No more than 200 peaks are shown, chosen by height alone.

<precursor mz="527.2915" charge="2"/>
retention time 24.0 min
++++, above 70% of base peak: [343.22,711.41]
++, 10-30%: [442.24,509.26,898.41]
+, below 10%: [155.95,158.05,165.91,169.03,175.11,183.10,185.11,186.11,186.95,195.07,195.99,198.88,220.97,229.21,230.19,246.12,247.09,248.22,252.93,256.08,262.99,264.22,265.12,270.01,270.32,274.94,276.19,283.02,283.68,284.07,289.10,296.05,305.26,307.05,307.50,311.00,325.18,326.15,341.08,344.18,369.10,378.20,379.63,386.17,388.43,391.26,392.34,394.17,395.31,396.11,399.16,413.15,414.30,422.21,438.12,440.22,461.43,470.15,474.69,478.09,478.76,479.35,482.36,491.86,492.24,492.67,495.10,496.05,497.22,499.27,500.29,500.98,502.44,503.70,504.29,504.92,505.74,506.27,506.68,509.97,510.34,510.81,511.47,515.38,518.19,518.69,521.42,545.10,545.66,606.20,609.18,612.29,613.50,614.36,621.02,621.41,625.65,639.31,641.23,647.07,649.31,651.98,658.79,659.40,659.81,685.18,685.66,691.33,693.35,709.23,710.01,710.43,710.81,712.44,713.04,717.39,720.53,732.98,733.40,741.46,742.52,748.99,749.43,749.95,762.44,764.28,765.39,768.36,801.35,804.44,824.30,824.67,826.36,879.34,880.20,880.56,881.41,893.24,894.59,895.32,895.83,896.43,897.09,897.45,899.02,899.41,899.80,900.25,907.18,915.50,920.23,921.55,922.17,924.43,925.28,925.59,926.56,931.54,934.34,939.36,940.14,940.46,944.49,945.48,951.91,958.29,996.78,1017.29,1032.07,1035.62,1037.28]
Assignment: (+304.21)-HPGDPAR
P(correct): 99%
Other candidates: nothing close
Formula: C39[13C]7H73N13[15N]2O13
Intensity explained: 70%
Bonds covered: 3 of 6
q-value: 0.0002
Protein's organism: Streptomyces formicae
Measured neutral mass: 1052.568 Da
Stretches of unproven order: P2-D4, P5-A6
Explained peaks: 175.11 [y1], 343.22 [y3], 612.29 [y6], 442.24 [b1], 711.41 [b4], 879.34 [b6], 325.18 [y3-H2O], 497.22 [y5-H2O], 414.30 [a1], 518.19 [prec-H2O++], 712.44 [b4 M+1], 880.20 [b6 M+1]

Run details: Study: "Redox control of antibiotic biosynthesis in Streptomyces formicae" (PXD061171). The sample under study is from Streptomyces formicae. Conditions of this sample: material: whole-cell biomass; medium: SFM agar; time: 5 days growth. Proteins were digested with trypsin. Instrument: Orbitrap Eclipse, CID. Fragments were measured at unit resolution, so match them within 0.5 m/z.